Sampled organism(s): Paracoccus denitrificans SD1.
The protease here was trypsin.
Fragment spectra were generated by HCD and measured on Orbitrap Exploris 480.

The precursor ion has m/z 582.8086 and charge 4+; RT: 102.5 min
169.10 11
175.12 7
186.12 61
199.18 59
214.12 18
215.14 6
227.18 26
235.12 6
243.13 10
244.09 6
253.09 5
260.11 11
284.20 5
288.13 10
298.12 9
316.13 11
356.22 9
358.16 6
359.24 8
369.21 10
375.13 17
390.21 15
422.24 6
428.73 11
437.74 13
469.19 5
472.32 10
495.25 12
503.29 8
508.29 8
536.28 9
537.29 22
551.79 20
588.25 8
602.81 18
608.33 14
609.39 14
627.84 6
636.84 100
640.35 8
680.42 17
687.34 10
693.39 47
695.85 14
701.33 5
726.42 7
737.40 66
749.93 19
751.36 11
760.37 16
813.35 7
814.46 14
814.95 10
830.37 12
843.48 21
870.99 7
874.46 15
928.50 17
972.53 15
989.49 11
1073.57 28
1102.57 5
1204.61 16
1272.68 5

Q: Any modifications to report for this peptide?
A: The answer is no.

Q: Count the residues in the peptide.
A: 21 residues.

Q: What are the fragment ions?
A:
mz,ion
636.84,y12²⁺
737.40,y7
186.12,a2
199.18,int(LL-CO)
693.39,y13²⁺
227.18,int(LL)
551.79,y10²⁺
749.93,y14²⁺
214.12,b2
375.13,int(MQD)
928.50,y17²⁺
390.21,y4
874.46,y8
608.33,y11²⁺
437.74,y8²⁺
830.37,b7
495.25,y9²⁺
989.49,y9
260.11,int(MQ)
428.73,y8-H2O²⁺
369.21,y7²⁺
243.13,int(LE)
356.22,int(LEL)
640.35,y6
503.29,y5
588.25,b5
813.35,b7-NH3
175.12,y1
870.99,y16²⁺
244.09,int(QD)
215.14,int(LE-CO)
627.84,y12-H2O²⁺
358.16,int(DLE)
235.12,int(HP)
701.33,b6
1102.57,y10
1272.68,y12
253.09,int(DH)
284.20,int(LLG)

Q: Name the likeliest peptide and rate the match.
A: NVMQDLELLGLLDHPHISAGR
Reliability: almost certain, 99%
Other candidates: nothing close

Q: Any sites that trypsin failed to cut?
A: Missed sites: 0.

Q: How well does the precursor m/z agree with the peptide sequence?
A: The theoretical value, m/z 582.8087, yields a relative error of -0.1 ppm.